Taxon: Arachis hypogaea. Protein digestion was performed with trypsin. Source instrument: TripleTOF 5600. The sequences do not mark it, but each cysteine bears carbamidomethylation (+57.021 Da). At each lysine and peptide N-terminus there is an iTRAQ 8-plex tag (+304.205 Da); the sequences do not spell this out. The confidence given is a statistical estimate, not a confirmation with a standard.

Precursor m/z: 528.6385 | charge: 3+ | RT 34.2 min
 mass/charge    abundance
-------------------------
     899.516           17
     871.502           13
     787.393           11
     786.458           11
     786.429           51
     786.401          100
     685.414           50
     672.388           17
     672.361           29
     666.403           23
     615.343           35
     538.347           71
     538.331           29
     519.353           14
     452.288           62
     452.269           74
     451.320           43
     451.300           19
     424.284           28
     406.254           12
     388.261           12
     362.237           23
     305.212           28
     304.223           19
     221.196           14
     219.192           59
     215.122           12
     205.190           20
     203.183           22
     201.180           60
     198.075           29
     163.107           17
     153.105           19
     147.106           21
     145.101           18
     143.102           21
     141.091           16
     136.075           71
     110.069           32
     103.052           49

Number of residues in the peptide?
Residue count: 8.

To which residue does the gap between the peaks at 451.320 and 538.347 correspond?
Peak-to-peak difference 87.027; matches serine (S), residue mass 87.032.

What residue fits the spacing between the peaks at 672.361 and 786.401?
It works out to 114.040, which fits asparagine (N) (residue mass 114.043).

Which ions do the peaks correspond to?
m/z 451.320: y1 +K
m/z 538.347: y2 +S
m/z 685.414: y3 +F
m/z 452.288: b1 +F
m/z 615.343: b2 +Y
m/z 672.361: b3 +G
m/z 786.401: b4 +N
m/z 424.284: a1
m/z 136.075: imm. Y
m/z 305.212: tag ion

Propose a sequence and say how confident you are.
FYGNIFSK [confident, 99%]

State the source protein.
peptidylprolyl isomerase (Ahy_A04g019835, A0A445DGU8), residues 537 to 544.

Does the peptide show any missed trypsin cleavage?
No missed sites.

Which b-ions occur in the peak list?
b1, b2, b3 and b4.